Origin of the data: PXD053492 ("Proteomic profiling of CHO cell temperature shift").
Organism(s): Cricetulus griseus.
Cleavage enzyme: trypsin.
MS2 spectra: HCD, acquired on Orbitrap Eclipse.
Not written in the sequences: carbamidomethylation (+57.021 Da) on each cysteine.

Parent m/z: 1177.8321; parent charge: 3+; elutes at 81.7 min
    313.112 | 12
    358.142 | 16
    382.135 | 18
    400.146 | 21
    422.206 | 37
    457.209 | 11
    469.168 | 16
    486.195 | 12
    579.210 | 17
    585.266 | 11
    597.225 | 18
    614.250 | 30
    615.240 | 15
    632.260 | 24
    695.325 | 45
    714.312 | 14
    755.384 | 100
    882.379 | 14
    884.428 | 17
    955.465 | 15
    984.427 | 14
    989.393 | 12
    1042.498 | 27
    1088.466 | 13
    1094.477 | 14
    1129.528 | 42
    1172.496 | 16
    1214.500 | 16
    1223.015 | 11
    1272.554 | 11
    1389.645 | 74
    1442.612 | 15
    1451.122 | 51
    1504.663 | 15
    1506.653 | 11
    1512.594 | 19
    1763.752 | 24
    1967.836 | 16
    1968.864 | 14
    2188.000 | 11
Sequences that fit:
* [Gln->pyro-Glu]-QGSGSSQPM[Oxidation]EVQEGYGFGSDDPYSSAEPHVSGMK	strong
Mods: cyclisation to pyroglutamate on the N-terminus and oxidation on M9
Precursor mass error: +6.5 ppm
Intensity explained: 65%
Backbone bonds with an ion: 15 of 33
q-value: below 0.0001
Neutral mass: 3530.474 Da
Residues whose order the peaks leave open: Q1-G4, S6-Q7, P8-E10, Q12-Y15, G16-F17, G18-D20, P22-Y23, P28-V30, S31-K34
Annotation: y4 (422.206), y7 (755.384), y8 (884.428), y9 (955.465), y10 (1042.498), y11 (1129.528), y13 (1389.645), y13(2+) (695.325), y14 (1504.663), y17 (1763.752), y17(2+) (882.379), y19 (1967.836), y19(2+) (984.427), y23(2+) (1223.015), y24(2+) (1272.554), b4 (313.112), b5 (400.146), b7 (615.240), y23-17(2+) (1214.500), b5-18 (382.135), b6-18 (469.168), b7-18 (597.225)